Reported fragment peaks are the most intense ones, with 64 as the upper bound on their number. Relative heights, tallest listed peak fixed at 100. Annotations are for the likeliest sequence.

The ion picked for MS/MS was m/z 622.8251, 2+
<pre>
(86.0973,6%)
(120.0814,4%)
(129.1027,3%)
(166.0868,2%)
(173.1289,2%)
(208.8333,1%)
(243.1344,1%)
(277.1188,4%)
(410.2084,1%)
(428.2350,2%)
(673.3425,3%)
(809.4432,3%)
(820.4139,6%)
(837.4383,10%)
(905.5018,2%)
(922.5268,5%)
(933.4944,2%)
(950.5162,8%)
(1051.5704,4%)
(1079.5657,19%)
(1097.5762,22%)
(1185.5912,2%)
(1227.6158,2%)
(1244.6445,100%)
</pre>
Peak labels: 166.0868 -> y1, 428.2350 -> b3, 837.4383 -> b6, 950.5162 -> b7, 1079.5657 -> b8, 277.1188 -> y2-H2O, 673.3425 -> b5-NH3, 820.4139 -> b6-NH3, 933.4944 -> b7-NH3, 809.4432 -> a6, 922.5268 -> a7, 1051.5704 -> a8, 1244.6445 -> prec, 410.2084 -> internal YVF, 86.0973 -> immonium L/I, 120.0814 -> immonium F
Proposed peptide: RRDYVFIEF
Estimated probability: 99%
Alternatives: none close
Mods: none | Elemental formula: C59H85N15O15 | Error: +0.6 ppm | Matched intensity: 84% | Bond coverage: 4 of 8 | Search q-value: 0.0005 | Source protein: Prostaglandin E synthase 3 (PTGES3, Q15185) | Taxon: Homo sapiens | Observed mass: 1243.636 Da

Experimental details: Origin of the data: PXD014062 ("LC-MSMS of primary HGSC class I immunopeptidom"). Sample origin: Homo sapiens. Survey of the MHC class I immunopeptidome of primary high-grade serous ovarian cancer tumors to find tumor-specific antigens, including those from non-exonic and aberrantly expressed sequences. Each tumor was analysed separately, with some tumors injected twice; there are no treatment or control groups. Recorded for this sample: material: ovarian tumor tissue; clinical group: high-grade serous ovarian carcinoma; extract: MHC class I immunoprecipitated peptides (W6/32). Enzyme field: none; sample not digested. The mass spectrometer was Q Exactive HF.